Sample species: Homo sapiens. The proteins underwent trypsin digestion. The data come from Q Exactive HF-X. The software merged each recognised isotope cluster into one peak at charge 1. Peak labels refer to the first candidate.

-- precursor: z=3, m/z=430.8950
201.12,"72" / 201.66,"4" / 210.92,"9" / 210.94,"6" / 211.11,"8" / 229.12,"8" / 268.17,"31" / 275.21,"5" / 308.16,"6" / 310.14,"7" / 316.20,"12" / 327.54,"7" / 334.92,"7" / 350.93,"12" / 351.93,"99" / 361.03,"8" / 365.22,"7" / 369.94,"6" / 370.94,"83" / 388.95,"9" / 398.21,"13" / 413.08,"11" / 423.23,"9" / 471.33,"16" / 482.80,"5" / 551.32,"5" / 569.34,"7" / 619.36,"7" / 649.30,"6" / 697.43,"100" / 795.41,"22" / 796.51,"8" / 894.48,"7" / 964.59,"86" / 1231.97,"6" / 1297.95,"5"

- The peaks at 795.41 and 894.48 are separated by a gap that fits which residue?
  The separation is 99.07, consistent with valine (V) at residue mass 99.07.

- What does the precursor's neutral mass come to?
  1289.663 Da; that is (m/z − 1.00728) times 3.

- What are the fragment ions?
  275.21 y2
795.41 y6
398.21 y6++
894.48 y7
229.12 b2
471.33 y4-H3PO4
697.43 y6-H3PO4
796.51 y7-H3PO4
964.59 y9-H3PO4
482.80 y9-H3PO4++
211.11 b2-H2O
308.16 b3-H2O
201.12 a2
268.17 internal-VPA
365.22 internal-PAVP
649.30 internal-PET(ph)LK

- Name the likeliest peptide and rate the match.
  EVPAVPET(ph)LKK, 99%

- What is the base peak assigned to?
  The ion observed at m/z 697.43 is y6-H3PO4. It represents the last 6 residues (PETLKK), charge 1+ after loss of phosphoric acid.

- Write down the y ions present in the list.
  y2, y6 and y7.

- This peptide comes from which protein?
  Large ribosomal subunit protein uL30 (RPL7, P18124), residues 10 to 20.

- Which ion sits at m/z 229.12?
  m/z 229.12 is identified as b2, representing the first 2 residues (EV), charge 1+.